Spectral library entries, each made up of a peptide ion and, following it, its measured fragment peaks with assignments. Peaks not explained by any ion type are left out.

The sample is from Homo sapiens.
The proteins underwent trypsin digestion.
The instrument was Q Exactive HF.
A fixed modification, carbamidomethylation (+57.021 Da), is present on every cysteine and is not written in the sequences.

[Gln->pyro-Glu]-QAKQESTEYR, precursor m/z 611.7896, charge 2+
136.076 8 Imm-Y
157.110 4 y1-H2O
158.093 9 y1-NH3
175.119 37 y1
200.139 5 int AK
311.172 17 b3
321.154 8 y2-NH3
328.198 7 int AKQ
338.183 82 y2
421.217 21 b4-H2O
422.204 21 b4-NH3
439.231 28 b4
447.700 6 y7-H2O++
467.225 8 y3
568.273 26 b5
603.270 34 precursor-NH3++
655.305 89 b6
766.337 21 y6-H2O
784.346 100 y6
895.380 39 y7-NH3
912.406 65 y7
Certainty: near certain

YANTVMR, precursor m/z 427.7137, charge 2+
136.076 100 Imm-Y
175.119 13 y1
207.113 40 a2
231.115 1 int VM
235.108 10 b2
289.132 8 y2-NH3
297.156 2 int NTV-H2O
301.656 2 y5-H2O++
306.159 6 y2
315.165 2 int NTV
405.226 8 y3
506.275 10 y4
602.309 2 y5-H2O
603.293 10 y5-NH3
620.318 36 y5
674.327 6 y6-NH3
691.355 24 y6
Certainty: near certain

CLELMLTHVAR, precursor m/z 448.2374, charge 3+
104.053 8 Imm-M
110.072 24 Imm-H
133.043 34 a1
175.119 30 y1
215.139 43 int LT
243.134 41 int LE
246.128 100 a2
246.154 16 y2
274.122 12 b2
292.169 8 y5++
345.224 9 y3
348.712 12 y6++
482.284 39 y4
583.329 53 y5
696.411 43 y6
827.452 32 y7
Certainty: near certain